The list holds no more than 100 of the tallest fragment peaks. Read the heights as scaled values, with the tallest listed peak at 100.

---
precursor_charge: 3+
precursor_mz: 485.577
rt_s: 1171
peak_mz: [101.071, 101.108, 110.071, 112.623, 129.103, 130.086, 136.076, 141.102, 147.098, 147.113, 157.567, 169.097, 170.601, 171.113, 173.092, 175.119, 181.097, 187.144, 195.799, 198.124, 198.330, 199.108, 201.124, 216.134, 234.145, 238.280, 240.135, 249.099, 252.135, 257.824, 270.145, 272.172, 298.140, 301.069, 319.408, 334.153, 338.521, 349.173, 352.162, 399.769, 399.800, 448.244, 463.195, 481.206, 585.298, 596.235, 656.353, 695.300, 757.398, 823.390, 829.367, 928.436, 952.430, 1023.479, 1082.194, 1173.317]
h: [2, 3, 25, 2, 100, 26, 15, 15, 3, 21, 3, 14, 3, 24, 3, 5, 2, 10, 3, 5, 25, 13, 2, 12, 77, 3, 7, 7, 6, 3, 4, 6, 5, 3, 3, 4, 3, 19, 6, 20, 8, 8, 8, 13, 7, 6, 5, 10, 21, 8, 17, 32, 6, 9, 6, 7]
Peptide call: TPAEKVDEHVDSK
Certainty: 99%
Formula: C61H99N17O24 | Monoisotopic mass: 1453.7049 Da | Bonds covered: 9 of 12 | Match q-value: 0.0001 | Organism: Schistosoma mansoni | Neutral mass: 1453.709 Da | Residues the ladder does not order: T1-P2, E4-K5, D7-E8
Assignments: immonium K = 101.108, immonium H = 110.071, y1-H2O = 129.103, y1-NH3 = 130.086, int PA-CO = 141.102, y1 = 147.113, int PA = 169.097, a2 = 171.113, b2-H2O = 181.097, b2 = 199.108, y2-H2O = 216.134, y2 = 234.145, b3-H2O = 252.135, b3 = 270.145, int PAE = 298.140, y3 = 349.173, int HVD = 352.162, y4 = 448.244, int VDEH = 481.206, y5 = 585.298, y7 = 829.367, y8 = 928.436

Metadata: The sample was obtained from Schistosoma mansoni. Adult worms perfused from mice at 45 days, fixed in RNAlater, microdissected; sonicated, RapiGest denaturation, reduction/alkylation, trypsin digestion; nano-LC-MS/MS DDA on Q Exactive HF, Orbitrap Fusion (CID/HCD) or Q Exactive (geLC). Sample conditions: material: esophageal fragment; time: adult, 45 days after mouse infection. The protease here was trypsin.